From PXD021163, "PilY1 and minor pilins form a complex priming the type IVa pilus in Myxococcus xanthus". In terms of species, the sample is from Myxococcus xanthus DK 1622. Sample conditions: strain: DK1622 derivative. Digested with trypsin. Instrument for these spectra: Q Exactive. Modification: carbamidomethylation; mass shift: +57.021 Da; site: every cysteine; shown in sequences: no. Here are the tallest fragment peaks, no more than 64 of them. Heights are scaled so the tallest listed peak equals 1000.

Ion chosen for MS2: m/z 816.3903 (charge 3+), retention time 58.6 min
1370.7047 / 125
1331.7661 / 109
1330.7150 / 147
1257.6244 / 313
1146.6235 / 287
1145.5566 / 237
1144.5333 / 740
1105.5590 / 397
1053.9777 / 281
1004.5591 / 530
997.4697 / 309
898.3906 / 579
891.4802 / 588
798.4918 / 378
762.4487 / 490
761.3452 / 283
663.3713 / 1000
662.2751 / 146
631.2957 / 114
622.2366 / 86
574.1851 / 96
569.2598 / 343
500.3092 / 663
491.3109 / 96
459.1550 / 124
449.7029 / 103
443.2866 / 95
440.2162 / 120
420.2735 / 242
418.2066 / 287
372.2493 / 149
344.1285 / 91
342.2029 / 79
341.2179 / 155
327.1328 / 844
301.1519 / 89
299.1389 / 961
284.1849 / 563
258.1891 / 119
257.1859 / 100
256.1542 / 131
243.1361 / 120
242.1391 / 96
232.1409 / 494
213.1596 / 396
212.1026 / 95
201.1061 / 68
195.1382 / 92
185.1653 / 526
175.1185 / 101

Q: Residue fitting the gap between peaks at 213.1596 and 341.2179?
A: The distance between the peaks is 128.0583, which fits the residue mass of glutamine (Q), 128.0586.

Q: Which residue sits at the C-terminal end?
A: R = arginine.

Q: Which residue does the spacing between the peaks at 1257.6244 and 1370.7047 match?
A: It works out to 113.0803, which fits leucine or isoleucine (L/I) (residue mass 113.0841).

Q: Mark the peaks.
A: 175.1185 y1+ +R | 232.1409 y2+ +G | 418.2066 y4+ +AD | 662.2751 y6+ +ED | 761.3452 y7+ +V | 898.3906 y8+ +H | 449.7029 y8++ | 997.4697 y9+ +V | 1144.5333 y10+ +F | 1257.6244 y11+ +I | 1370.7047 y12+ +L | 1053.9777 y18++ | 213.1596 b2+ +VL | 341.2179 b3+ +Q | 185.1653 a2+ | 344.1285 int PMD | 459.1550 int PMDD | 574.1851 int PMDDD

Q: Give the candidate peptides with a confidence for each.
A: VLQPMDDDYLIFVHVEDADGR [very strong]

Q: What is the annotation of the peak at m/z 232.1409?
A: m/z 232.1409: y2+, the last 2 residues (GR), charge 1+.